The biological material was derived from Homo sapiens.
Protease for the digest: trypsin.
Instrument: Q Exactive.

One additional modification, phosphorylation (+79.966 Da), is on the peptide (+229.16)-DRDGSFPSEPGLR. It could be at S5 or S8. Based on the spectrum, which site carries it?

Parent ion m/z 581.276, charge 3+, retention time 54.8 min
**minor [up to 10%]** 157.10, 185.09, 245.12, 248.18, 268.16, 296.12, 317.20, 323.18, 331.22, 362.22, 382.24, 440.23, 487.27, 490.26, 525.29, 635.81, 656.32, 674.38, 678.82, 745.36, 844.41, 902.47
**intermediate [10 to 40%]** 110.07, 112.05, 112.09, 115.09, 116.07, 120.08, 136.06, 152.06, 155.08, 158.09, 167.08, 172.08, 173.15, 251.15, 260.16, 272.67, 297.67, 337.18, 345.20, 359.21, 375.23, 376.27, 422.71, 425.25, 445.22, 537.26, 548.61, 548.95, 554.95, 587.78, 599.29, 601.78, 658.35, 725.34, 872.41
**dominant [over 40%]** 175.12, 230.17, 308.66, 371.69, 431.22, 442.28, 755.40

With the modification on S5 there is a fit to y(6) at 658.35, y(7) at 755.40 and y(8) at 902.47; with it on S8 there is not. Site = S5; peptide = (+229.16)-DRDGS(+79.97)FPSEPGLR.

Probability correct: 0.99
Fragment matches: 112.09 -> Imm-R-NH3 | 120.08 -> Imm-F | 155.08 -> int. PG | 157.10 -> int. PS-CO | 158.09 -> y(1)-NH3 | 167.08 -> int. PS-H2O | 175.12 -> y(1) | 185.09 -> int. PS | 230.17 -> whole tag | 251.15 -> b(2)^2 | 268.16 -> int. PGL | 308.66 -> b(3)^2 | 317.20 -> a(1) | 337.18 -> b(4)^2 | 345.20 -> b(1) | 371.69 -> b(5)-H3PO4^2 | 425.25 -> y(4)-NH3 | 442.28 -> y(4) | 445.22 -> b(6)-H3PO4^2 | 537.26 -> b(8)-H3PO4^2 | 548.61 -> parent-H3PO4^3 | 548.95 -> parent-H3PO4^3 13C | 599.29 -> b(3)-NH3 | 601.78 -> b(9)-H3PO4^2 | 656.32 -> b(4)-NH3 | 658.35 -> y(6) | 678.82 -> b(11)-H3PO4^2 | 755.40 -> y(7) | 902.47 -> y(8)